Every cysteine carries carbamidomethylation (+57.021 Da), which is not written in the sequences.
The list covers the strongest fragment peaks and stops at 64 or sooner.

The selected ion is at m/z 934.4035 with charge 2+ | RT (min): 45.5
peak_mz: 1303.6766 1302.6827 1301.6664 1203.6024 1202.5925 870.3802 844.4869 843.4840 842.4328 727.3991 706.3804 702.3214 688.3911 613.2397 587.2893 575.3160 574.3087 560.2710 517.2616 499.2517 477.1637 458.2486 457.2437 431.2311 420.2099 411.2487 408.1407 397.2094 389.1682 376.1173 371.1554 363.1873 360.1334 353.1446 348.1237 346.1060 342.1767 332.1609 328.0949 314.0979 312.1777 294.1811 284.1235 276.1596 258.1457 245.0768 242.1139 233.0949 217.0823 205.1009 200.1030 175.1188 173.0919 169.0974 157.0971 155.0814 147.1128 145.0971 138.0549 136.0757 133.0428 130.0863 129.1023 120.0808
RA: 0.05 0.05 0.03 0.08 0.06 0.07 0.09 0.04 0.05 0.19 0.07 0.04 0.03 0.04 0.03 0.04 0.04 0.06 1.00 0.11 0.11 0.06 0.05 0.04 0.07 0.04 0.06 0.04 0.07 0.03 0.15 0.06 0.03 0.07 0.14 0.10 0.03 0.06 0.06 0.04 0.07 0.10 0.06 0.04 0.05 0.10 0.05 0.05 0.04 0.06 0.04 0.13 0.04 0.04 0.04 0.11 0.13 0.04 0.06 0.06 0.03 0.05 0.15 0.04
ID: ATESDCAQYDPIPGSEK 99%
Elemental formula: C77H118N20O32S | Explained intensity: 51% | Order not fixed by the main ion series: A1-T2, E3-S4, D5-Y9, P11-I12, S15-E16
Identified fragments:
| m/z | ion |
|---|---|
| 129.1023 | y1-H2O |
| 130.0863 | y1-NH3 |
| 133.0428 | imm C(cam) |
| 136.0757 | imm Y |
| 145.0971 | a2 |
| 147.1128 | y1 |
| 155.0814 | b2-H2O |
| 173.0919 | b2 |
| 200.1030 | AQ internal |
| 217.0823 | ES internal |
| 242.1139 | PGS internal |
| 258.1457 | y2-H2O |
| 284.1235 | b3-H2O |
| 360.1334 | CAQ internal |
| 363.1873 | y3 |
| 371.1554 | b4-H2O |
| 389.1682 | b4 |
| 420.2099 | y4 |
| 499.2517 | y5-H2O |
| 517.2616 | y5 |
| 727.3991 | y7 |
| 842.4328 | y8 |

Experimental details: Digestion of the proteins employed trypsin. Instrument for these spectra: Q Exactive.